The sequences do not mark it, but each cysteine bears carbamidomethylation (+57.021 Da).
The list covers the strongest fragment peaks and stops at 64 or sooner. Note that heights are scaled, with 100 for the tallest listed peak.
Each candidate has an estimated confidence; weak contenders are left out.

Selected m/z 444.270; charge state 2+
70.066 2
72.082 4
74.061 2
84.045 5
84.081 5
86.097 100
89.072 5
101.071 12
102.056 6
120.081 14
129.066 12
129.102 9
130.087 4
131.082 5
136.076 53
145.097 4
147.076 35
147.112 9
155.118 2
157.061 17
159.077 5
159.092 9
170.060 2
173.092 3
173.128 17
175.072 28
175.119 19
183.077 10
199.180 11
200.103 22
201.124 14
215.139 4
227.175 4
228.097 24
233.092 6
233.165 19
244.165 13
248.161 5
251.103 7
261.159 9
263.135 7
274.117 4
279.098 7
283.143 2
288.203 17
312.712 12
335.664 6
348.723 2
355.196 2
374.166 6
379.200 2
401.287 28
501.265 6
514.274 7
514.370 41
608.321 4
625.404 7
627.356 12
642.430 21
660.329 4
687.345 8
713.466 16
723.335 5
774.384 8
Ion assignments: 175.119 = y1; 288.203 = y2; 401.287 = y3; 514.370 = y4; 642.430 = y5; 713.466 = y6; 175.072 = b2; 374.166 = b4; 625.404 = y5-17; 348.723 = y6-17(2+); 157.061 = b2-18; 228.097 = b3-18; 147.076 = a2; 131.082 = internal SA-28; 159.077 = internal SA; 199.180 = internal II-28; 200.103 = internal AQ; 227.175 = internal II; 84.045 = Q-17 immonium; 86.097 = L/I immonium; 101.071 = Q immonium
Best hit: SSAQIILR
Confidence: 0.99
Could also be: none
Modifications: none; Elemental formula: C38H70N12O12; Share of listed intensity explained: 55%; Cleavages seen: 6 of 7; Protein match: NADP-dependent oxidoreductase domain-containing protein (PSYICH_LOCUS1266, A0A9P0CCY1); Residues: 245-252; Taxon: Psylliodes chrysocephalus

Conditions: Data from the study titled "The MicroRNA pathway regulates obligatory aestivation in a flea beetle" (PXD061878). The biological material was derived from Psylliodes chrysocephalus. Recorded for this sample: material: whole body, adult females (pool of 4). The protease here was trypsin. Instrument: Q Exactive, HCD.